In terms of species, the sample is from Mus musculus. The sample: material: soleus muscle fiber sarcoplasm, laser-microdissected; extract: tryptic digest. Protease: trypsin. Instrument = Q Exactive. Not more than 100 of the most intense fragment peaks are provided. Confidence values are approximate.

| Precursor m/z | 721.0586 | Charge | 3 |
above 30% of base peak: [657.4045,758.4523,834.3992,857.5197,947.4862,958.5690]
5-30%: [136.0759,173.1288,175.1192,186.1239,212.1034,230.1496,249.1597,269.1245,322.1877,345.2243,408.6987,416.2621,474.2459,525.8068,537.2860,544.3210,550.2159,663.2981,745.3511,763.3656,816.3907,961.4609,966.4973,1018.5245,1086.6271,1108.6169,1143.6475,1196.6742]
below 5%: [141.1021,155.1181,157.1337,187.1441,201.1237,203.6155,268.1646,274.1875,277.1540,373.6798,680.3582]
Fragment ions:
y1 175.1192
y2 274.1875
y3 345.2243
y4 416.2621
y5 544.3210
y6 657.4045
y7 758.4523
y8 857.5197
y9 958.5690
y10 1086.6271
y11 1143.6475
b1 186.1239
b6 763.3656
b7 834.3992
b8 947.4862
b8²⁺ 474.2459
b9 1018.5245
y12-H2O 1196.6742
b2-NH3 268.1646
b6-H2O 745.3511
b7-H2O 816.3907
b7-H2O²⁺ 408.6987
int TV-CO 173.1288
int TV 201.1237
Proposed peptides:
#1 [Carbamidomethyl]-KVDDFTALAGQTVTLQAAVR [fairly high, 85%]
#2 K[Carbamidomethyl]VDDFTALAGQTVTLQAAVR [very low, 5%]
Too few site-determining ions to place the modification firmly.
Modifications: carbamidomethylation on the N-terminus; Calculated mass: 2160.1539 Da; Precursor mass error: +0.0 ppm; Intensity explained: 82%; Backbone bonds with an ion: 15 of 19; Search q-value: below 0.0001; Protein match: Titin (Ttn, A2ASS6); Location: 4817-4836; Order not shown by the fragments: V2-T6